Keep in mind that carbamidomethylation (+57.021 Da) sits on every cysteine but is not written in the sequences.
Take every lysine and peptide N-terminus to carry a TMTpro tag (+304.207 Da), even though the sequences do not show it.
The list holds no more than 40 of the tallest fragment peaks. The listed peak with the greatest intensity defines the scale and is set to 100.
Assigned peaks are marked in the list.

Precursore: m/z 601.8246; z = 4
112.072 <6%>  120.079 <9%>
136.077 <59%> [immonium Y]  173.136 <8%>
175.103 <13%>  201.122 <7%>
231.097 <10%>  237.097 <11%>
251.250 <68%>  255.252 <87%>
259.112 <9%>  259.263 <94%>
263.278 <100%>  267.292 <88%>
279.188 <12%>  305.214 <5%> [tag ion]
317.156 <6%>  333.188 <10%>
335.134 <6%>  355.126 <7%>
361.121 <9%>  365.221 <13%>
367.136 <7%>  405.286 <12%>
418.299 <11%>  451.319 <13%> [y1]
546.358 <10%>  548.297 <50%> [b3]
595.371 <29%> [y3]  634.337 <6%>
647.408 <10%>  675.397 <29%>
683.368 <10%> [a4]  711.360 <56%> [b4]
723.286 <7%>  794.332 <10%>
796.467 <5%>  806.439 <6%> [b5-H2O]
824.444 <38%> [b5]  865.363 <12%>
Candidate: GADYLVTEVENGGSLGSK (prob. 0.90)
Formula: C92[13C]14H172N22[15N]4O36 | Monoisotopic mass: 2403.2779 Da | Cleavages seen: 5 of 17 | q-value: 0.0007 | Neutral mass: 2403.269 Da

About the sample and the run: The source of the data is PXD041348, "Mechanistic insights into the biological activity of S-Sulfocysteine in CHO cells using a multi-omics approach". The sample analysed here came from Cricetulus griseus. Sample details: run type: fraction series; strain: CHO-K1 GS; material: cells; extract: tryptic peptides, high pH reversed-phase fraction; fraction: fraction 3. Cleaved with trypsin. MS instrument: timsTOF Pro.